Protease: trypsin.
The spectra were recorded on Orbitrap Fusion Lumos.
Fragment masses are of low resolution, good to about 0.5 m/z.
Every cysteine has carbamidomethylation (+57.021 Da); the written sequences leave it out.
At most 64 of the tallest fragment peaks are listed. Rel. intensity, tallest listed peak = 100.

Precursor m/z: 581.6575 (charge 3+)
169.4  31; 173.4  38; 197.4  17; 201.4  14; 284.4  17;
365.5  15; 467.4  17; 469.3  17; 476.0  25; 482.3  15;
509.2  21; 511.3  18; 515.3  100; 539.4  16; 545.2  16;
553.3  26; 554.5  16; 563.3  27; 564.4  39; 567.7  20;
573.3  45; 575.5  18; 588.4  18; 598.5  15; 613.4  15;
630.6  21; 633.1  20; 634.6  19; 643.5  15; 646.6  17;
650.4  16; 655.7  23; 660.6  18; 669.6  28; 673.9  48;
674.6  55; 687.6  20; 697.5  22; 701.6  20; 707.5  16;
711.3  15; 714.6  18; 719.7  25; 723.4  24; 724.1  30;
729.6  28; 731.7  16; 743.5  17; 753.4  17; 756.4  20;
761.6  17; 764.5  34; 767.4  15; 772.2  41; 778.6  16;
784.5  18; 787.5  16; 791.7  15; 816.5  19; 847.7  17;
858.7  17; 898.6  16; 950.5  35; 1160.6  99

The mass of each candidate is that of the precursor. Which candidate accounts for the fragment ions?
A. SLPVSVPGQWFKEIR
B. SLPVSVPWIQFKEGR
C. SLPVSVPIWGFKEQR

Candidate C: SLPVSVPIWGFKEQR.

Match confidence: 99%
Annotated peaks: 515.3 -> y13^3 | 1160.6 -> y9 | 673.9 -> y11^2 | 772.2 -> y13^2 | 950.5 -> y7 | 764.5 -> y6 | 476.0 -> y7^2 | 723.4 -> y12^2 | 630.6 -> y10^2 | 707.5 -> y5